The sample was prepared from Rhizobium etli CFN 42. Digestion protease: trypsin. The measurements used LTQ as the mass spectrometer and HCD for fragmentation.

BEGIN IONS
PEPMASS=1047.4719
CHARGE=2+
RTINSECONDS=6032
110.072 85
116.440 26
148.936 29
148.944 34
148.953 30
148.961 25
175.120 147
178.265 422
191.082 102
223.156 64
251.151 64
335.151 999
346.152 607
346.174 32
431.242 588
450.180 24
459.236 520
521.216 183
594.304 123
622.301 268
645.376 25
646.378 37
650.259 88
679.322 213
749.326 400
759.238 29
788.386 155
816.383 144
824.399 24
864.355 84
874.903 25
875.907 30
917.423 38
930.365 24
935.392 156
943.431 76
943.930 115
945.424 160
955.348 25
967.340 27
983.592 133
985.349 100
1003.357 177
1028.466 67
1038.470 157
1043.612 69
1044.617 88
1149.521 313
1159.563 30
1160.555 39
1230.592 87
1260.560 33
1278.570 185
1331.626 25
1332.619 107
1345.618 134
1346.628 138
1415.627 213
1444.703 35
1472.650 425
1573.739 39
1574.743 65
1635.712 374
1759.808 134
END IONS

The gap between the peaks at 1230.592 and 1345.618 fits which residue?
Between the peaks lies a gap of 115.026, matching aspartate (D), for which the residue mass is 115.027.

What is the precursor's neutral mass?
The m/z less the proton mass (1.00728), all multiplied by 2, is 2092.929 Da.

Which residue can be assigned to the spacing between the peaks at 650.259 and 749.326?
Peak-to-peak difference 99.067; matches valine (V), residue mass 99.068.

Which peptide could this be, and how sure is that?
[Gln->pyro-Glu]-QPHIYGHETLADVEADC[Carbamidomethyl]R
Conf.: confident
Lower-ranked matches: n/a

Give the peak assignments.
- y1, 175.120
- y2, 335.151
- y3, 450.180
- y4, 521.216
- y5, 650.259
- y6, 749.326
- y7, 864.355
- y8, 935.392
- y10, 1149.521
- y11, 1278.570
- y12, 1415.627
- y13, 1472.650
- y14, 1635.712
- y15(2+), 874.903
- y16(2+), 943.431
- b3, 346.152
- b4, 459.236
- b5, 622.301
- b6, 679.322
- b7, 816.383
- b8, 945.424
- b10, 1159.563
- b11, 1230.592
- b12, 1345.618
- b13, 1444.703
- b14, 1573.739
- b16, 1759.808
- y11-H2O, 1260.560
- b2-H2O, 191.082
- b9-H2O, 1028.466
- a4, 431.242
- a5, 594.304
- a7, 788.386
- parent-H2O(2+), 1038.470
- int(HI-CO), 223.156
- int(HI), 251.151
- immonium H, 110.072
- y16(2+) isotope, 943.930
- b12 isotope, 1346.628
- b14 isotope, 1574.743

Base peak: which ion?
The ion observed at m/z 335.151 is y2. It represents the last 2 residues (CR), charge 1+.

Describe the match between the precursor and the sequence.
The error is +1.0 ppm, given a calculated m/z of 1047.4709.

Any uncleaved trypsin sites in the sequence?
None.

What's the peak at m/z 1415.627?
mz=1415.627; ion=y12; description=the last 12 residues (HETLADVEADCR), charge 1+